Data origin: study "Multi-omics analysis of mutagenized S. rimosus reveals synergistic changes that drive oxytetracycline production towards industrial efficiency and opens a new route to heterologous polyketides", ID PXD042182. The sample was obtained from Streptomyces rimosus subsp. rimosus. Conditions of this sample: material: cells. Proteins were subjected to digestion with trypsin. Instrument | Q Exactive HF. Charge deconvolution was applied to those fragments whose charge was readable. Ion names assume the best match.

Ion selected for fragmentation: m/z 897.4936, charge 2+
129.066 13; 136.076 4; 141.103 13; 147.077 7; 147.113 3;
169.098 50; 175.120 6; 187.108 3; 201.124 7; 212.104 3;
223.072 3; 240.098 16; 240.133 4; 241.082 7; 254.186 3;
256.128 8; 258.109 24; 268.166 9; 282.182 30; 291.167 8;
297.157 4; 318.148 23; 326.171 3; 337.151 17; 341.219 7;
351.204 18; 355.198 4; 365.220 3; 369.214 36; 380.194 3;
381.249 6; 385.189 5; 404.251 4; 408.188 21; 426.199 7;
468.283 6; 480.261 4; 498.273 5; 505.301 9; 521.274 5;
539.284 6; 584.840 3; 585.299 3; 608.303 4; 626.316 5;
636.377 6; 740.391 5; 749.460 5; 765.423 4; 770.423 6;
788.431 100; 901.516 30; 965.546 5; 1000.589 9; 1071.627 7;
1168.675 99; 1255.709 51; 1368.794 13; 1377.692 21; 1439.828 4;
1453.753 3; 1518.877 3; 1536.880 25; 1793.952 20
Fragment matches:
147.11: y1
291.17: y3
404.25: y4
505.30: y5
788.43: y7
901.52: y8
1000.59: y9
1071.63: y10
1168.68: y11
584.84: y11^2+
1255.71: y12
1368.79: y13
1439.83: y14
1536.88: y15
258.11: b2
426.20: b4
539.28: b5
626.32: b6
187.11: y2-NH3
770.42: y7-H2O
1518.88: y15-H2O
240.10: b2-H2O
241.08: b2-NH3
337.15: b3-H2O
408.19: b4-H2O
521.27: b5-H2O
608.30: b6-H2O
141.10: internal PA-CO
169.10: internal PA
201.12: internal LS
256.13: internal SPA
268.17: internal PAV
282.18: internal PAL
297.16: internal QPA
355.20: internal SPAV
369.21: internal PALS
381.25: internal PAVL
385.19: internal PWT
498.27: internal LPWT
First choice: EQPALSPAVLPWTLSGK
Estimated confidence: high
Lower-ranked matches: none close
PTMs: none
Chemical formula: C83H132N20O24
Intensity explained: 78%
Bonds covered: 13 of 16
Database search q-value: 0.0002
Source protein: Erythronolide synthase, modules 1 and 2 (eryA4, A0ABY3YT70)
Location: 2217-2233
Precursor neutral mass: 1792.973 Da